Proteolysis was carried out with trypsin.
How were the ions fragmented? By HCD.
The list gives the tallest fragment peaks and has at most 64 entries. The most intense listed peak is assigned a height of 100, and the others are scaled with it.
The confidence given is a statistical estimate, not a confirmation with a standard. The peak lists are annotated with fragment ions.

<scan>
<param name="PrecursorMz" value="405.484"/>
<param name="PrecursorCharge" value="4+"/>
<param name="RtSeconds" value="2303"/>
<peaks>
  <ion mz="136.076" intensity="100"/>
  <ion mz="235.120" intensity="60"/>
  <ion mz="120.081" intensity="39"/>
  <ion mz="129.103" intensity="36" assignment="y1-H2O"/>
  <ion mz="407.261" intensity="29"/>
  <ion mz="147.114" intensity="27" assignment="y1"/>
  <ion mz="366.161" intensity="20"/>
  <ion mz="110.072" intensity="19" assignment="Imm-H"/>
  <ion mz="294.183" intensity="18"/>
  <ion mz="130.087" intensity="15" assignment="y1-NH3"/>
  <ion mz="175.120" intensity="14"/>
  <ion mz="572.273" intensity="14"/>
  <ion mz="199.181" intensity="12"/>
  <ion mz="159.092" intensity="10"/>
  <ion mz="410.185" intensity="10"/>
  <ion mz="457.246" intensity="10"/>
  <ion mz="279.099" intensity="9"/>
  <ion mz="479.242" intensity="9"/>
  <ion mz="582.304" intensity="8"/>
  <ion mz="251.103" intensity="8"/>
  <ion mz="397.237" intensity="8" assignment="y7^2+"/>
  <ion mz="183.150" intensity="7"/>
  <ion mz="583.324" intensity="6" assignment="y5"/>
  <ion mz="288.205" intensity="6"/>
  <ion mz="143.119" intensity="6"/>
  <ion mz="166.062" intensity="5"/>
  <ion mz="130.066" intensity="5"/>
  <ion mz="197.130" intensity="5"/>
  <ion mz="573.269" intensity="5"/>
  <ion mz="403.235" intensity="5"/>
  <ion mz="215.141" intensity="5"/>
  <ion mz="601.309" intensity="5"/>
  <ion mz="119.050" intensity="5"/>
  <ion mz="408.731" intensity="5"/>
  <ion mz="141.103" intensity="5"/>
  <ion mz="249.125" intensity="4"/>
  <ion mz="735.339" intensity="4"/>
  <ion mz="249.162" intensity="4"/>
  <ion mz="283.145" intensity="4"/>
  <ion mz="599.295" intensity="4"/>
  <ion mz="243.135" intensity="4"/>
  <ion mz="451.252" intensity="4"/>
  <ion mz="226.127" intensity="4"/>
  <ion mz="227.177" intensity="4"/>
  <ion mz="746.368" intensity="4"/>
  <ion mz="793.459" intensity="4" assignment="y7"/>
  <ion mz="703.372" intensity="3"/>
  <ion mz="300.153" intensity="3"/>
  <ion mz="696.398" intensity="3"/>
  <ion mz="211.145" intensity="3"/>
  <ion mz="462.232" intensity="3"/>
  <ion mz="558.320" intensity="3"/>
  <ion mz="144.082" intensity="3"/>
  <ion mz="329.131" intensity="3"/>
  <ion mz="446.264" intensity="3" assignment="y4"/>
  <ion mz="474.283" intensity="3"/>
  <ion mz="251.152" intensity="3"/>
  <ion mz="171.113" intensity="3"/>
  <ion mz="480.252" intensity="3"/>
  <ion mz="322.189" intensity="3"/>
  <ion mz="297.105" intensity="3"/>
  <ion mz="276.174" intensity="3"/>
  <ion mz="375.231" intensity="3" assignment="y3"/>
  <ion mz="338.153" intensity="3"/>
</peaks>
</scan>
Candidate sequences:
1) LKDDQLLPLHAIDK | 90%
Mods: none | Theoretical neutral mass: 1617.9090 Da | Share of listed intensity explained: 19% | Cleavages seen: 5 of 13 | Observed mass: 1617.907 Da | Stretches of unproven order: L1-L7, P8-L9, I12-D13